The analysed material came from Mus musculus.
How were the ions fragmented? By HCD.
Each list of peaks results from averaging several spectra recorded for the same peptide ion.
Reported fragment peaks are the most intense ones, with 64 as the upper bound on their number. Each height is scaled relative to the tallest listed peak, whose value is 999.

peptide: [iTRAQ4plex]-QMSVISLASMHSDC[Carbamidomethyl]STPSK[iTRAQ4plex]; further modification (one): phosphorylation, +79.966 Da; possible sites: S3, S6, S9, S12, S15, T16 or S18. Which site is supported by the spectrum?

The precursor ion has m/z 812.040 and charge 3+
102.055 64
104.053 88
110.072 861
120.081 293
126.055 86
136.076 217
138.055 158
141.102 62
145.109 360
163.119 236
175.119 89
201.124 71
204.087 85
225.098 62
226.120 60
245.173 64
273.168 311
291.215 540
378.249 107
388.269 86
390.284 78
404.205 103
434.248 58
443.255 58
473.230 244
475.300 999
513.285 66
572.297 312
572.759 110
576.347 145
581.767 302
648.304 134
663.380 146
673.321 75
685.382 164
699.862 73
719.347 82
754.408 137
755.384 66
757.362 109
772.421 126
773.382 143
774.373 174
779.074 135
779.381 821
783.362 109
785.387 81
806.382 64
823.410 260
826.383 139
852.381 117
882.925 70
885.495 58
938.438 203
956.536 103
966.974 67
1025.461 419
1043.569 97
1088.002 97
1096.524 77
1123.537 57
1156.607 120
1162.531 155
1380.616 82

The site is S3, that is, [iTRAQ4plex]-QMS[Phospho]VISLASMHSDC[Carbamidomethyl]STPSK[iTRAQ4plex]. The assignment to S3 agrees with b5 at 783.362, y14 2+ at 826.383 and y15 2+ at 882.925, while the assignment to S6 does not. The fragment evidence, b5 at 783.362, y14 2+ at 826.383 and y11 at 1380.616, agrees with S3 but not with S9. y9 2+ at 581.767, y8 at 1025.461 and y9 at 1162.531 can be explained by S3 but not by S12.

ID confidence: near certain, 99%
What each peak is:
- imm. M, 104.05
- imm. H, 110.07
- whole tag, 145.11
- int IS, 201.12
- int HS, 225.10
- a1, 245.17
- b1, 273.17
- y1, 291.22
- y2, 378.25
- b2, 404.21
- b3-H3PO4, 473.23
- y3, 475.30
- b4-H3PO4, 572.30
- y9-H2O 2+, 572.76
- y4, 576.35
- y9 2+, 581.77
- y5, 663.38
- b5-H3PO4, 685.38
- b12-H3PO4 2+, 699.86
- b13-H3PO4 2+, 757.36
- b6-H3PO4, 772.42
- precursor-H3PO4 3+, 779.38
- b5, 783.36
- y6, 823.41
- y14 2+, 826.38
- b6-H2O, 852.38
- y15 2+, 882.93
- b7-H3PO4, 885.50
- y7, 938.44
- b8-H3PO4, 956.54
- y17-H3PO4 2+, 966.97
- y8, 1025.46
- b9-H3PO4, 1043.57
- b9-H2O, 1123.54
- y9, 1162.53
- y11, 1380.62